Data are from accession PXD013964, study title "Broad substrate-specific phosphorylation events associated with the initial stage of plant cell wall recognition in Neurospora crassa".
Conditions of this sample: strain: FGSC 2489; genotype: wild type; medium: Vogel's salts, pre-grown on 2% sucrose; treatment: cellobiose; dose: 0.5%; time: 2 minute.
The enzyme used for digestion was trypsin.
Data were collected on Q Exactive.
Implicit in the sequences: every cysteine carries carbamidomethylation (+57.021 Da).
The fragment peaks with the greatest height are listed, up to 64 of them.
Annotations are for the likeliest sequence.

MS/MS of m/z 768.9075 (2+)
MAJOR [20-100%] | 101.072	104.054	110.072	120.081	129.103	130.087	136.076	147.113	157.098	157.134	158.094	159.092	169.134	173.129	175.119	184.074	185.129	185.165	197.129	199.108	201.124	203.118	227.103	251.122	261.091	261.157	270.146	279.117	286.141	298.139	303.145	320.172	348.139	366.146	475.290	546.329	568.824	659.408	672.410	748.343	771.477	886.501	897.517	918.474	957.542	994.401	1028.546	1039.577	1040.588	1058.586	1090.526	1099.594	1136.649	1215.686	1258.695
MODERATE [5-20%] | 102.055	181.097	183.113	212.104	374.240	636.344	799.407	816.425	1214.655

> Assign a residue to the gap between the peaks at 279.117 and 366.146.
Subtraction gives 87.029, which matches the residue mass of serine (S) (87.032).

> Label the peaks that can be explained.
mz,ion
104.054,imm. M
120.081,imm. F
158.094,y1-NH3
175.119,y1
251.122,a2
279.117,b2
286.141,int. ADV
348.139,b3-H2O
366.146,b3
672.410,y6
748.343,b7-H2O
771.477,y7
886.501,y8
957.542,y9
1040.588,y10-H2O
1058.586,y10
1258.695,y12

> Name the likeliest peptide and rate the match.
FMSITADVSPTVIR (confidence 99%)